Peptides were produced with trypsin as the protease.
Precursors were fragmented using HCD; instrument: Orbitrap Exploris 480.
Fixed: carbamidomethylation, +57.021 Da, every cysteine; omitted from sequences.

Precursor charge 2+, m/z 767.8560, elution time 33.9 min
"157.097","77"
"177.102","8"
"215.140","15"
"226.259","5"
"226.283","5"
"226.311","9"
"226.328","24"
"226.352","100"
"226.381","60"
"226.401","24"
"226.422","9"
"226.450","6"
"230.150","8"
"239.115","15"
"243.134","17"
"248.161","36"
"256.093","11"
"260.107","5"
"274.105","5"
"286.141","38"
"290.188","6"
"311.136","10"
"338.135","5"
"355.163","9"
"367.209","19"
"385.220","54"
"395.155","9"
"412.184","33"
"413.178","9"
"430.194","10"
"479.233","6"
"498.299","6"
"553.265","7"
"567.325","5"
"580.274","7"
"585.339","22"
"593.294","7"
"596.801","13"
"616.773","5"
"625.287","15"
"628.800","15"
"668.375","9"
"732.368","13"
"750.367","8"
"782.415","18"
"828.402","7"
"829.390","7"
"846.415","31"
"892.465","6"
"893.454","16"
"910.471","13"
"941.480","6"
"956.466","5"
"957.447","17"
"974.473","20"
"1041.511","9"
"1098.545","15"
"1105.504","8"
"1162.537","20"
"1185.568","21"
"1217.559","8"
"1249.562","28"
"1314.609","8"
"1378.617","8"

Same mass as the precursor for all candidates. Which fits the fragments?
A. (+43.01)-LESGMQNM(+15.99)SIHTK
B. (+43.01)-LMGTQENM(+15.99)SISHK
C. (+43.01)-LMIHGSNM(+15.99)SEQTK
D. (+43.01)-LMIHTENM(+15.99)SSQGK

Candidate A.

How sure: 90%
Interpreted peaks:
157.097: b(1)
230.150: y(2)-H2O
239.115: int HT
248.161: y(2)
256.093: int ESG-H2O
260.107: int MQ
274.105: int ESG
286.141: b(2)
355.163: b(3)-H2O
367.209: y(3)-H2O
385.220: y(3)
412.184: b(4)-H2O
430.194: b(4)
498.299: y(4)
553.265: y(9)^2+
567.325: y(5)-H2O
585.339: y(5)
616.773: y(11)-NH3^2+
625.287: y(11)^2+
668.375: y(6)-CH4SO
732.368: y(6)
782.415: y(7)-CH4SO
828.402: y(7)-H2O
829.390: y(7)-NH3
846.415: y(7)
910.471: y(8)-CH4SO
956.466: y(8)-H2O
957.447: y(8)-NH3
974.473: y(8)
1041.511: y(9)-CH4SO
1098.545: y(10)-CH4SO
1105.504: y(9)
1162.537: y(10)
1185.568: y(11)-CH4SO
1249.562: y(11)
1314.609: y(12)-CH4SO
1378.617: y(12)